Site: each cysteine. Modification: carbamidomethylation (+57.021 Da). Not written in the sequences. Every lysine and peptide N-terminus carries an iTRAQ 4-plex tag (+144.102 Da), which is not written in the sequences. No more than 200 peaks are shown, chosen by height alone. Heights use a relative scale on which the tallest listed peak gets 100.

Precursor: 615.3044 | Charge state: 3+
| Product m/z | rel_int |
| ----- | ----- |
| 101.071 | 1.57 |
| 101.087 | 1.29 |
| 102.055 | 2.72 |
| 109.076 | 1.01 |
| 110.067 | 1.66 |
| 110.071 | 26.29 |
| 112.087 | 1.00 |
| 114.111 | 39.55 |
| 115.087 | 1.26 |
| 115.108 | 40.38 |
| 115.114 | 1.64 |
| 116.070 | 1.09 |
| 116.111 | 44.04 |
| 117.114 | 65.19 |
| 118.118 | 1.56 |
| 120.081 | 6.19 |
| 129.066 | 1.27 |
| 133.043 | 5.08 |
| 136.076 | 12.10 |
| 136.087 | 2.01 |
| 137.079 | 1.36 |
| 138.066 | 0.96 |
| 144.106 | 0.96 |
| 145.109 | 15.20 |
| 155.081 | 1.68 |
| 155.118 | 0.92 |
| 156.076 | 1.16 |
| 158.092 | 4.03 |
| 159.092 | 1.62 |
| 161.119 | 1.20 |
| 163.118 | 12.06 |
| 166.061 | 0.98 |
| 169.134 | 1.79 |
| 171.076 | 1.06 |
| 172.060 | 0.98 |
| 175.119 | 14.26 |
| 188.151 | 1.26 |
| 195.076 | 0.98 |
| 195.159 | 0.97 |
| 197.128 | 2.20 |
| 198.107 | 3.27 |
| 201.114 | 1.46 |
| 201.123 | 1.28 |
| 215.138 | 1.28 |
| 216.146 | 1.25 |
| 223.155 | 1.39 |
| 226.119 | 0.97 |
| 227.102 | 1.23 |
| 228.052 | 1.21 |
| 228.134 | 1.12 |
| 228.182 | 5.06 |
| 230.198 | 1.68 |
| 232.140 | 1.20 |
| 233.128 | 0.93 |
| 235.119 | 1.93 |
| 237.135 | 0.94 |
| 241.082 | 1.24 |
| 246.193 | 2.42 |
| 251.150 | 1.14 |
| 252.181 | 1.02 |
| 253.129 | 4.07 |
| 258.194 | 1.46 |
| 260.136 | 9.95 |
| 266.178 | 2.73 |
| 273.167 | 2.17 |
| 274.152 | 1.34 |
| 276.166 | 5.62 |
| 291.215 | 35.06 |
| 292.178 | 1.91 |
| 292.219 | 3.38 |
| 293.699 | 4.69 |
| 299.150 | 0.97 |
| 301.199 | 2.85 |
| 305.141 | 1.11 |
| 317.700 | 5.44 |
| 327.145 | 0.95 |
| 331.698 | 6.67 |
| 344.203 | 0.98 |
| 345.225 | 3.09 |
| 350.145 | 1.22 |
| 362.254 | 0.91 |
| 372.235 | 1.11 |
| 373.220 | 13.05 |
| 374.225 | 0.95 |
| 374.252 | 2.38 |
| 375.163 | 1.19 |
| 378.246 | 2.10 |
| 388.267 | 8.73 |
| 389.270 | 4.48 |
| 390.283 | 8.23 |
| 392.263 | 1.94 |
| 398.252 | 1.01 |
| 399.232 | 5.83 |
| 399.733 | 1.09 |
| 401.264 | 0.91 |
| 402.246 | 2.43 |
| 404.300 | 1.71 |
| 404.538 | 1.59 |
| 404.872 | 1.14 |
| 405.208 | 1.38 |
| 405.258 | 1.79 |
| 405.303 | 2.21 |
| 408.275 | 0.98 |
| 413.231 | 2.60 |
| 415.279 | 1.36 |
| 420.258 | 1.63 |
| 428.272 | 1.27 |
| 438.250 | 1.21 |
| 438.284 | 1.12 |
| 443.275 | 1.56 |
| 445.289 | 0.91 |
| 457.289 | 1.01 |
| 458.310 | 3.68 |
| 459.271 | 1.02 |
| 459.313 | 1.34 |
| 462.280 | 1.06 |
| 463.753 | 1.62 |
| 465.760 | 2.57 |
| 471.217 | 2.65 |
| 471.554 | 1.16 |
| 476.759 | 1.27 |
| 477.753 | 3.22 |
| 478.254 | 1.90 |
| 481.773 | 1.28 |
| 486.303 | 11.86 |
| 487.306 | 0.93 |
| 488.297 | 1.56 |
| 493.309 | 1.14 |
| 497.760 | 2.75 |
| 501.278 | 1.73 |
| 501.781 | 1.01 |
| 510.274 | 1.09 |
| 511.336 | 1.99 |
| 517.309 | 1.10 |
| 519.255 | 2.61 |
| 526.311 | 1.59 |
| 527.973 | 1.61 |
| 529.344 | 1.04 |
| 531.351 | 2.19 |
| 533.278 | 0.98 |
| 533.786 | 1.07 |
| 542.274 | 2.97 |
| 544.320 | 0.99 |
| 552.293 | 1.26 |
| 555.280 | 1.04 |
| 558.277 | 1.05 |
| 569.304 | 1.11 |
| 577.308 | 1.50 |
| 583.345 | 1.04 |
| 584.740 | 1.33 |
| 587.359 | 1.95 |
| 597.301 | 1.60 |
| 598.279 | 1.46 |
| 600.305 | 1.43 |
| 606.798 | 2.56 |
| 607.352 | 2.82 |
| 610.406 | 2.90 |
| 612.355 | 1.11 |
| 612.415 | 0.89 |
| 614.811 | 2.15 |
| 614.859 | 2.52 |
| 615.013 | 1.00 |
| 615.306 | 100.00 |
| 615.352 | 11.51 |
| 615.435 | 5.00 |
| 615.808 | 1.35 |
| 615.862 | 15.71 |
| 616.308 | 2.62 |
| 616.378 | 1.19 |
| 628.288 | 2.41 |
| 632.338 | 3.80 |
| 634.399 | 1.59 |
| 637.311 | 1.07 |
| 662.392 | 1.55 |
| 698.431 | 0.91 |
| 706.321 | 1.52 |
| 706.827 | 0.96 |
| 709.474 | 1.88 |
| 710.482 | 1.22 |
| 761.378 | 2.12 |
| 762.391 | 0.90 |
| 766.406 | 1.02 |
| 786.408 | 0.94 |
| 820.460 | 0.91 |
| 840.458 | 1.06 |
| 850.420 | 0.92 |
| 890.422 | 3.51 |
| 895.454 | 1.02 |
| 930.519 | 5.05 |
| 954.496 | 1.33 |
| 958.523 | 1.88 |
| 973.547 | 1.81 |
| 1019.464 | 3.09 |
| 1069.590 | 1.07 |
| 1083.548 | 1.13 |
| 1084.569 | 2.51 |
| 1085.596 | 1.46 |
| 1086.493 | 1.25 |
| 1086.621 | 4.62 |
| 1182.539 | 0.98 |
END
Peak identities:
mz,ion
175.119,y1
276.166,y2
405.208,y3
519.255,y4
632.338,y5
761.378,y6
890.422,y7
1019.464,y8
1182.539,y9
531.351,b2
266.178,b2++
662.392,b3
331.698,b3++
413.231,b4++
954.496,b5
477.753,b5++
1083.548,b6
542.274,b6++
606.798,b7++
158.092,y1-NH3
598.279,b7-NH3++
634.399,a3
615.306,precursor+++
102.055,imm. E
112.087,imm. R-NH3
136.076,imm. Y
145.109,cleaved tag
114.111,tag reporter
115.108,tag reporter
115.114,tag reporter
116.111,tag reporter
117.114,tag reporter
118.118,tag reporter M+1
137.079,imm. Y M+1
478.254,b5++ M+1
Best candidate: KNMYEEEINETR
Conf.: 99%
Intensity explained: 49%
Backbone bonds with an ion: 10 of 11
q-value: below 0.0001
Observed mass: 1842.891 Da

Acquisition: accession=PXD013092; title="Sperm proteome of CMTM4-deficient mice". Source organism: Mus musculus. Recorded for this sample: material: sperm; itraq mix: Cmtm4 knockout and wild type. Proteolysis was carried out with trypsin. Which instrument? Q Exactive.